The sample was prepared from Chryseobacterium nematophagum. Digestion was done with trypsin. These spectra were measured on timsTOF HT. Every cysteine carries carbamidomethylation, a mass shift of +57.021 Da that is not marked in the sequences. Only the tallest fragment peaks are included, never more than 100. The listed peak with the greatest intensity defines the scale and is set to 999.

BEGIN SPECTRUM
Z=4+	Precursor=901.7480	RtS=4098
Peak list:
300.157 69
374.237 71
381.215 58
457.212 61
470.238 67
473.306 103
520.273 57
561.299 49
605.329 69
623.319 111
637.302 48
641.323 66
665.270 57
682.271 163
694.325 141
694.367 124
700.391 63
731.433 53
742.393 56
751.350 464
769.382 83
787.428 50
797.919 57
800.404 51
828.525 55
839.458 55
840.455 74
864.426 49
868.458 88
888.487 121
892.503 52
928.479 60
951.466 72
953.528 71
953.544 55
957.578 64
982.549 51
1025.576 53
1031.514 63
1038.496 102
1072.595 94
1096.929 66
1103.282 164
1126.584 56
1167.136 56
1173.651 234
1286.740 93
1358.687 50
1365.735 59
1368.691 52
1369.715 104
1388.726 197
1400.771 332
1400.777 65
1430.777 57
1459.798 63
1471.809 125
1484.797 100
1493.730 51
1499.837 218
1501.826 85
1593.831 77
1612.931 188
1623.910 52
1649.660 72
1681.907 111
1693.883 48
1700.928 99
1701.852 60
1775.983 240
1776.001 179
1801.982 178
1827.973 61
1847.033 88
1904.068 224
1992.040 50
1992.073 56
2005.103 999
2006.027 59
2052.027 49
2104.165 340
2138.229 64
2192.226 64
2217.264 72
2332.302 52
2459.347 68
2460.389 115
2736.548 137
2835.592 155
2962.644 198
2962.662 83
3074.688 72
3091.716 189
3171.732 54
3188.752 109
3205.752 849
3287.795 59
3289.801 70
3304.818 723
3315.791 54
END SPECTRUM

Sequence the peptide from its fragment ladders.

With a charge of 4+, the precursor at m/z 901.7480 amounts to 3602.963 Da as a neutral molecule.

Take water plus a proton (19.018) as the start and read the y series from the C-terminus:
y? 374.237: +355.219 = an unread stretch
y? 473.306: +99.069 = V
y? 828.525: +355.219 = an unread stretch
y? 957.578: +129.053 = E
y? 1072.595: +115.017 = D
y? 1173.651: +101.056 = T
y? 1286.740: +113.089 = L/I
y? 1400.777: +114.037 = N
y? 1499.837: +99.060 = V
y? 1612.931: +113.094 = L/I
y? 1775.983: +163.052 = Y
y? 1847.033: +71.050 = A
y? 1904.068: +57.035 = G
y? 2005.103: +101.035 = T
y? 2104.165: +99.062 = V
y? 2217.264: +113.099 = L/I
y? 2332.302: +115.038 = maybe D
y? 2460.389: +128.087 = K
y? 2736.548: +276.159 = a gap that may be L/I + Y (this step gives no order)
y? 3091.716: +355.168 = an unread stretch
y? 3205.752: +114.036 = N
y? 3304.818: +99.066 = V
Taking the last y ion from MH+ leaves 299.15 = a gap that may be L/I + W (this step gives no order)

b ions in order from the N-terminus, measured from a proton (1.007):
b? 300.157: +299.150 = a gap that may be L/I + W (this step gives no order)
b? 641.323: +341.166 = an unread stretch
b? 769.382: +128.059 = Q
b? 868.458: +99.076 = V
b? 1031.514: +163.056 = Y
b? 1700.928: +669.414 = an unread stretch
b? 1992.040: +291.112 = a gap that may be Q + Y (this step gives no order)

The complement of y 3091.716 lies 128.06 from b 641.323: Q
The complement of y 2460.389 lies 113.07 from b 1031.514: L/I

Reading, N- to C-terminus: [299.150 Da]VNQQVYLK[115.038 Da]LVTGAYLVNLTDE[355.219 Da]V[355.219 Da] (unresolved stretches are given as masses). L = Leu or Ile.

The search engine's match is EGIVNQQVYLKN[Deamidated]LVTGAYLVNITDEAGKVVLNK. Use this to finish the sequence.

- EGI: calculated 299.148, observed 299.150
- N[Deamidated]: calculated 115.027, observed 115.038
- AGKV: calculated 355.222, observed 355.219
- LNK: calculated 355.222, observed 355.219
Total: 3602.956 Da calculated, 3602.963 Da from the precursor.

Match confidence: 95%
Fragment matches:
- 300.157: b3
- 374.237: y3
- 381.215: b4-H2O
- 470.238: int VNQQ
- 473.306: y4
- 623.319: b6-H2O
- 641.323: b6
- 694.367: b12^2+
- 742.393: b13-NH3^2+
- 769.382: b7
- 828.525: y8
- 840.455: a8
- 868.458: b8
- 888.487: y16^2+
- 957.578: y9
- 1031.514: b9
- 1072.595: y10
- 1126.584: b10-H2O
- 1173.651: y11
- 1286.740: y12
- 1369.715: b12-H2O
- 1388.726: b25^2+
- 1400.777: y13
- 1499.837: y14
- 1612.931: y15
- 1700.928: b15
- 1775.983: y16
- 1847.033: y17
- 1904.068: y18
- 1992.040: b18
- 2005.103: y19
- 2104.165: y20
- 2217.264: y21
- 2332.302: y22
- 2460.389: y23
- 2736.548: y25
- 2835.592: y26
- 3074.688: y28-NH3
- 3091.716: y28
- 3188.752: y29-NH3
- 3205.752: y29
- 3287.795: y30-NH3
- 3304.818: y30